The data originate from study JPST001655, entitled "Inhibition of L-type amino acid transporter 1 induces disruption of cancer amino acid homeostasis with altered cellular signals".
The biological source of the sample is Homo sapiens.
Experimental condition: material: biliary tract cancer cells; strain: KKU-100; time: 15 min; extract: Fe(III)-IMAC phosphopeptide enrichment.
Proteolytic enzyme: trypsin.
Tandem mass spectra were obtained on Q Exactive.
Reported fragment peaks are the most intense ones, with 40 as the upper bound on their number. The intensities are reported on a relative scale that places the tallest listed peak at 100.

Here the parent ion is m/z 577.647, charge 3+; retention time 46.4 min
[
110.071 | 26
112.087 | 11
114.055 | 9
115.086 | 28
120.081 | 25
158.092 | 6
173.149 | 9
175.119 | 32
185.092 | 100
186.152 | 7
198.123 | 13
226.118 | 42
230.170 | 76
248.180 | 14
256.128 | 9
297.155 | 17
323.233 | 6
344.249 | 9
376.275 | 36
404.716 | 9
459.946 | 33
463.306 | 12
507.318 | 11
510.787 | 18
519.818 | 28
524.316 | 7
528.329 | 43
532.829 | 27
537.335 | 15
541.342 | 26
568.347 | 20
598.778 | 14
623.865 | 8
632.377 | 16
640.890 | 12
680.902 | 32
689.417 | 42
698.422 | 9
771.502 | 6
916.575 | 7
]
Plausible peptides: {"(ac)-AAAPQAPGRGS(ph)LRK(tmt)": 0.99}
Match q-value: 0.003; From protein: Ribonuclease P protein subunit p38 (RPP38, P78345); Observed mass: 1729.919 Da; Order not fixed by the main ion series: P4-S11, L12-R13
Annotation: immonium R-NH3 112.087 | b1 114.055 | b2 185.092 | int. APG 226.118 | tag ion 230.170 | b3 256.128 | int. APQ 297.155 | y3++ 323.233 | y1 376.275 | y8-H3PO4++ 541.342 | y10-H3PO4++ 640.890 | y11-H3PO4++ 689.417 | y5-H3PO4 771.502